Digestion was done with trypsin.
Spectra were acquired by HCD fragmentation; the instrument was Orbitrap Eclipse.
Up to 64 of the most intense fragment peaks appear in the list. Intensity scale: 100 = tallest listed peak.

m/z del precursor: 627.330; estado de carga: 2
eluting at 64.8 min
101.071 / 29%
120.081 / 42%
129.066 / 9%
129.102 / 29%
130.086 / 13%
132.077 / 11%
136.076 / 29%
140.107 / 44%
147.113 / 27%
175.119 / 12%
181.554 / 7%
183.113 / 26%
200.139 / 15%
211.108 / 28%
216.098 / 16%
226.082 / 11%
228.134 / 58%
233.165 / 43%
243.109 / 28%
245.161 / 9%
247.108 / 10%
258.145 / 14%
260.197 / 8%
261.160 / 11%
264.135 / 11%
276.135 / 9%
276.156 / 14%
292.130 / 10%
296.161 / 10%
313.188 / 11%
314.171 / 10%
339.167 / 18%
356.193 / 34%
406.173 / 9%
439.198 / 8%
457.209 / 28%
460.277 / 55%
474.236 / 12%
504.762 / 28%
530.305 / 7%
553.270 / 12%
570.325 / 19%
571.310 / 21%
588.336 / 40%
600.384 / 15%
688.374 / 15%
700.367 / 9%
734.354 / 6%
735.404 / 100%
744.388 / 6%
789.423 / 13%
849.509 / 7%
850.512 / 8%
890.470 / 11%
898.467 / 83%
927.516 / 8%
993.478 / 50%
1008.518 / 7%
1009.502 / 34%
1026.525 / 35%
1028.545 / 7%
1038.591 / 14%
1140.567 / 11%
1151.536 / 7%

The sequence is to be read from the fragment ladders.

The precursor ion at m/z 627.330 carries charge 2+, so its neutral mass is 1252.645 Da.

We read the y series from the C-terminus, starting from water plus a proton (19.018):
y1 147.113: +128.095 = K
y2 276.156: +129.043 = E
y(n) 460.277: +184.121 = a gap that may be A + L/I (this step gives no order)
y(n) 588.336: +128.059 = Q
y(n) 735.404: +147.068 = F
y(n) 898.467: +163.063 = Y
y(n) 1026.525: +128.058 = Q
y(n) 1140.567: +114.042 = N
The gap from the last y ion to the whole peptide (MH+) is 113.09, which corresponds to L/I

Beginning at a proton (1.007), read the b ions from the N-terminus:
b2 228.134: +227.127 = a gap that may be A + R, or L/I + N, or Q + V (this step gives no order)
b3 356.193: +128.059 = Q

Partial sequence: LNQYFQ[gap 184.121]EK. Any L could be I.

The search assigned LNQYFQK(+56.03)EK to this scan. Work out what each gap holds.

Gap 184.121 -> K(+56.03) (184.121)
Peptide mass: 1252.645 Da (calculated).

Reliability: 90%
Marked peaks:
101.071  imm. Q
120.081  imm. F
129.102  y1-H2O
130.086  y1-NH3
136.076  imm. Y
147.113  y1
200.139  a2
211.108  b2-NH3
228.134  b2
243.109  internal NQ
258.145  y2-H2O
264.135  internal QY-CO
276.135  internal FQ
276.156  y2
292.130  internal QY
296.161  internal K(+56.03)E-H2O
313.188  internal QK(+56.03)
314.171  internal K(+56.03)E
339.167  b3-NH3
356.193  b3
406.173  internal NQY
439.198  internal QYF
460.277  y3
504.762  y7-H2O^2+
570.325  y4-H2O
571.310  y4-NH3
588.336  y4
735.404  y5
898.467  y6
1008.518  y7-H2O
1009.502  y7-NH3
1026.525  y7
1140.567  y8